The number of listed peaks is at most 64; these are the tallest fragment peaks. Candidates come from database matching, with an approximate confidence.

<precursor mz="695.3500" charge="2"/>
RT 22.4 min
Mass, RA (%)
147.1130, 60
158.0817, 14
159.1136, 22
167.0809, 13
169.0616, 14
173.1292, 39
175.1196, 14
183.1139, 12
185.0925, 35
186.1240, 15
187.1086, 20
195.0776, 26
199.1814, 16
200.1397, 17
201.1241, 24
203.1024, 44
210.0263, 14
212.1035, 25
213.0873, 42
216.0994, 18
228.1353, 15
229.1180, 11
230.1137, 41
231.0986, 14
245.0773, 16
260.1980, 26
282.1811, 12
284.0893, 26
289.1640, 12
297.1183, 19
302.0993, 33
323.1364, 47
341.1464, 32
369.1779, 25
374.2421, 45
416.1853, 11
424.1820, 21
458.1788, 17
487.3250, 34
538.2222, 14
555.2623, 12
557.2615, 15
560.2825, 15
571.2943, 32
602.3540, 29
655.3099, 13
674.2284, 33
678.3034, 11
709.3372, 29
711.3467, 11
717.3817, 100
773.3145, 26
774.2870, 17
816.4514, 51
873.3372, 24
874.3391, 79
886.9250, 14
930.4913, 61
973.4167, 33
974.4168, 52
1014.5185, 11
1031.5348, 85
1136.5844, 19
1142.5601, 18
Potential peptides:
- ETQTNVDDINIK	0.99
Formula: C57H96N16O24; Share of listed intensity explained: 39%; Bond coverage: 10 of 11; Measured neutral mass: 1388.685 Da; Residues whose order the peaks leave open: E1-T2
Peaks accounted for:
m/z 147.1130: y_1
m/z 203.1024: a_2
m/z 213.0873: b_2-18
m/z 231.0986: b_2
m/z 260.1980: y_2
m/z 341.1464: b_3-18
m/z 374.2421: y_3
m/z 487.3250: y_4
m/z 571.2943: y_10-18^2
m/z 602.3540: y_5
m/z 655.3099: b_6-18
m/z 717.3817: y_6
m/z 816.4514: y_7
m/z 930.4913: y_8
m/z 1014.5185: y_9-17
m/z 1031.5348: y_9

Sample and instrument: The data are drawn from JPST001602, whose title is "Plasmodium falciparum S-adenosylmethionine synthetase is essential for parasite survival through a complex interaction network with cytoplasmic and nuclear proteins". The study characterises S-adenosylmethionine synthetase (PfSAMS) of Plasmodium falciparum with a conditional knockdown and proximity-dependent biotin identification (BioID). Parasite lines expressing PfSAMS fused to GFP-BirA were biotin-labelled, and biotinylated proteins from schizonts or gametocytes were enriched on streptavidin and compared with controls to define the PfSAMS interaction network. Enzyme used for proteolysis: trypsin. Frag. method: HCD.